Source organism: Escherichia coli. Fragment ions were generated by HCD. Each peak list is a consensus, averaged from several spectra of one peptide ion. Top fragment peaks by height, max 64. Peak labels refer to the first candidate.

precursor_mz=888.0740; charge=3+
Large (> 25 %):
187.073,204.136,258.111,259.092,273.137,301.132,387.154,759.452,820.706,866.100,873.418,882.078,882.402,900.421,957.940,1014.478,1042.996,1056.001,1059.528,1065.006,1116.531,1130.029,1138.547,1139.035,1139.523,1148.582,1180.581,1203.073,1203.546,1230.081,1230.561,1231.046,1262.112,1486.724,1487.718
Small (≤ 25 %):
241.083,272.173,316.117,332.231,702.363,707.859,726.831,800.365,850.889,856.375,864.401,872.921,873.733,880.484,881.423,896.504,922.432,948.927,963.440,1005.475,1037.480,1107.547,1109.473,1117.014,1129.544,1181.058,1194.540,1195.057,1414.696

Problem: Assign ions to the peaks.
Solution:
- 204.14: y2
- 332.23: y3
- 759.45: y7
- 896.50: y8
- 726.83: y12++
- 800.37: y13++
- 850.89: y14++
- 900.42: y15++
- 957.94: y16++
- 1014.48: y17++
- 1065.01: y18++
- 1138.55: y19++
- 1203.07: y20++
- 864.40: y22+++
- 258.11: b3
- 387.15: b4
- 1109.47: b19++
- 1230.08: b21++
- 948.93: y16-H2O++
- 1005.48: y17-H2O++
- 1056.00: y18-H2O++
- 1129.54: y19-H2O++
- 1130.03: y19-NH3++
- 1194.54: y20-NH3++
- 882.08: p-H2O+++
- 882.40: p-NH3+++
- 187.07: internal-GE
- 241.08: internal-EE-H2O
- 259.09: internal-EE
- 273.14: internal-YH-CO
- 301.13: internal-YH
- 316.12: internal-GEE
- 1139.04: y19++ isotope
- 1139.52: y19++ 2nd isotope
- 1195.06: y20-NH3++ isotope

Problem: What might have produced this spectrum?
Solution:
#1 AGEEFTIDVTFPEEYHAENLKGK + a potassium ion in place of a proton (+37.956 Da) (site open) (0.99)